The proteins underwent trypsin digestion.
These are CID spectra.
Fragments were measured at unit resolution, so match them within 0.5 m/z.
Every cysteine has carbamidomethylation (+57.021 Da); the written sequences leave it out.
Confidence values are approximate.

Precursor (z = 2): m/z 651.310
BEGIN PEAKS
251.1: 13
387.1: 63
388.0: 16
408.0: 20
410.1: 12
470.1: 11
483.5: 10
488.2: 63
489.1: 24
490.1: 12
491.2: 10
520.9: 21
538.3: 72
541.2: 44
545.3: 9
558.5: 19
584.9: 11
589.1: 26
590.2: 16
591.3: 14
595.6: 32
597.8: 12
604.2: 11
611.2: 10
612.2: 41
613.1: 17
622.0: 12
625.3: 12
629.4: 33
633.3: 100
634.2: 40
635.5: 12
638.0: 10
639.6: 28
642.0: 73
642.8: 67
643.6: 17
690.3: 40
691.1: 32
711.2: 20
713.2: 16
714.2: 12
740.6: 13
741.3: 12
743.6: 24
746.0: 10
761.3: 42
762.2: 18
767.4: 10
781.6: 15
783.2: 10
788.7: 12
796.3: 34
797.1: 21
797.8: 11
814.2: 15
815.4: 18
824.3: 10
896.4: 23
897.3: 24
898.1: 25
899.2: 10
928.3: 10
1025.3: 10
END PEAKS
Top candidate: [-17.0265]-QLNAMATTTPDR
Confidence: almost certain
Also possible: nothing close
Chemical formula: C53H88N16O20S | Matched intensity: 37% | Bond coverage: 7 of 11 | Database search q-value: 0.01 | Order taken from the database: L2-A4, P10-R12
Annotation: 387.1 [y3] | 388.0 [y3+i] | 410.1 [b4] | 488.2 [y4] | 489.1 [y4+i] | 541.2 [b5] | 589.1 [y5] | 595.6 [y11(2+)] | 612.2 [b6] | 613.1 [b6+i] | 642.0 [precursor-18(2+)] | 690.3 [y6] | 713.2 [b7] | 761.3 [y7] | 762.2 [y7+i] | 814.2 [b8] | 897.3 [b9-18]